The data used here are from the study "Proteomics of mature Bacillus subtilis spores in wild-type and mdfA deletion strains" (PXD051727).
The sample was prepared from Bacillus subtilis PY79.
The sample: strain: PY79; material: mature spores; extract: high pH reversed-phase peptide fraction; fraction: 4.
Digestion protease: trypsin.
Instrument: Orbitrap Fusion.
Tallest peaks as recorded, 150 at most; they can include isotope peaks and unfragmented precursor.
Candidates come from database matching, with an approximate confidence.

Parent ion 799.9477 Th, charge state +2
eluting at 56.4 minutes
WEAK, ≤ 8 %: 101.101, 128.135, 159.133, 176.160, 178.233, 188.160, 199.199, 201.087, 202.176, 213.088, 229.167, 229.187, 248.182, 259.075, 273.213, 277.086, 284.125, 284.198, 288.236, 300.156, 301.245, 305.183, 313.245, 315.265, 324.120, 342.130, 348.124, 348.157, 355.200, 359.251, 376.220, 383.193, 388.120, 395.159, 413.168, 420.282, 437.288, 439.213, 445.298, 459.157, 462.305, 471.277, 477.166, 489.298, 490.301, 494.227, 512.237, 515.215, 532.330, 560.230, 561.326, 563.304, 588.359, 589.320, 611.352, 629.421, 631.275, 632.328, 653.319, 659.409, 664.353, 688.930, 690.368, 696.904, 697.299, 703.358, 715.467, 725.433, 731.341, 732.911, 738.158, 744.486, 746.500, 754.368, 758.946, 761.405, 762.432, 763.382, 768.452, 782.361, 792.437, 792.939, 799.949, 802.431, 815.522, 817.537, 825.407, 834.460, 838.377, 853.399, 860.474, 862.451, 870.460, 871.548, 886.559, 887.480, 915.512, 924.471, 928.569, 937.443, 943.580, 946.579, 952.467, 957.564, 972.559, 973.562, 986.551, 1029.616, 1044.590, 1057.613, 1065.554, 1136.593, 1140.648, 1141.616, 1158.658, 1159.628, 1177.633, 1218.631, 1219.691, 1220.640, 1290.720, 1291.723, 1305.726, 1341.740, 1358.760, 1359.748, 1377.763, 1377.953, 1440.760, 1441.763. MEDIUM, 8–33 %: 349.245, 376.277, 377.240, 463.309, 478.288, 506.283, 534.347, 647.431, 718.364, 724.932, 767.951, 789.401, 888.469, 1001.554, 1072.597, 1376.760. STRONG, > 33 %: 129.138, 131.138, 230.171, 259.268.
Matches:
#1 [+229.1629]-FEM[+15.9949]EAVLASK[+229.1629] (confidence 99%)
Elemental formula: C66[13C]8H121N13[15N]2O21S | Theoretical neutral mass: 1597.8791 Da | Precursor mass error: +1.1 ppm | Share of listed intensity explained: 63% | Order not shown by the fragments: none
What each peak is:
- 376.277: y1
- 463.309: y2
- 534.347: y3
- 647.431: y4
- 746.500: y5
- 817.537: y6
- 946.579: y7
- 377.240: b1
- 506.283: b2
- 653.319: b3
- 782.361: b4
- 853.399: b5
- 952.467: b6
- 1065.554: b7
- 1136.593: b8
- 359.251: y1-NH3
- 445.298: y2-H2O
- 629.421: y4-H2O
- 928.569: y7-H2O
- 1029.616: y8-CH4SO
- 1158.658: y9-CH4SO
- 589.320: b3-CH4SO
- 718.364: b4-CH4SO
- 789.401: b5-CH4SO
- 888.469: b6-CH4SO
- 1001.554: b7-CH4SO
- 1072.597: b8-CH4SO
- 1159.628: b9-CH4SO
- 349.245: a1
- 478.288: a2
- 754.368: a4
- 825.407: a5
- 924.471: a6
- 767.951: prec-CH4SO^2
- 799.949: prec^2
- 284.198: AVL internal
- 300.156: EAV internal
- 348.124: M[+15.9949]EA internal
- 477.166: EM[+15.9949]EA internal
- 230.171: cleaved tag
- 128.135: reporter ion
- 129.138: reporter ion
- 131.138: reporter ion
- 768.452: prec-CH4SO^2 13C